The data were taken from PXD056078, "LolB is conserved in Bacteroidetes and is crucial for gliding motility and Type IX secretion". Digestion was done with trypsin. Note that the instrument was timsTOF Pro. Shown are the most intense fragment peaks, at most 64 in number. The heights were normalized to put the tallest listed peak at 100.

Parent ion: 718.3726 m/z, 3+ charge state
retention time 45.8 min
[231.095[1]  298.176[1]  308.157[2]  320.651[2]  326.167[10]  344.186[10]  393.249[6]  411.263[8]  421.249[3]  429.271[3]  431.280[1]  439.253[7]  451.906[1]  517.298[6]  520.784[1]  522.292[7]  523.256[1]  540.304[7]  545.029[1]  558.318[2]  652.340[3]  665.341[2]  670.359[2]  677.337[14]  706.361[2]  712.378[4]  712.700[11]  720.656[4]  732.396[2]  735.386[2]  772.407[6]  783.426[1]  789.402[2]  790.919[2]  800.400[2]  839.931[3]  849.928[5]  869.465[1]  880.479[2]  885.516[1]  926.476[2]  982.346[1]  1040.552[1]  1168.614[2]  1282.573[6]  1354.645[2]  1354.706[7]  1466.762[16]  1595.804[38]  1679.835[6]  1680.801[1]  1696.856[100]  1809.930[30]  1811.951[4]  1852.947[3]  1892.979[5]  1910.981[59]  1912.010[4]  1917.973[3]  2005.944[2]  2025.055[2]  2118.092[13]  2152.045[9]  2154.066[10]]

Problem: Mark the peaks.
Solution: {"b3-H2O": 326.167, "b3": 344.186, "internal LTIT": 429.271, "b4-H2O": 439.253, "y5": 517.298, "b5-H2O": 540.304, "b5": 558.318, "y13²⁺": 677.337, "parent-H2O³⁺": 712.378, "parent-NH3³⁺": 712.700, "y7": 732.396, "y15-H2O²⁺": 789.402, "y16-H2O²⁺": 839.931, "y9": 926.476, "y11": 1168.614, "y14": 1466.762, "y15": 1595.804, "y16-NH3": 1679.835, "y16": 1696.856, "y17": 1809.930, "y18-H2O": 1892.979, "y18": 1910.981}

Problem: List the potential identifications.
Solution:
1) ELTITEIANEIGHSQPSVSK - 0.99

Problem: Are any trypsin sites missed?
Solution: No.

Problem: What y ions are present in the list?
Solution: y5, y7, y9, y11, y13, y14, y15, y16, y17 and y18.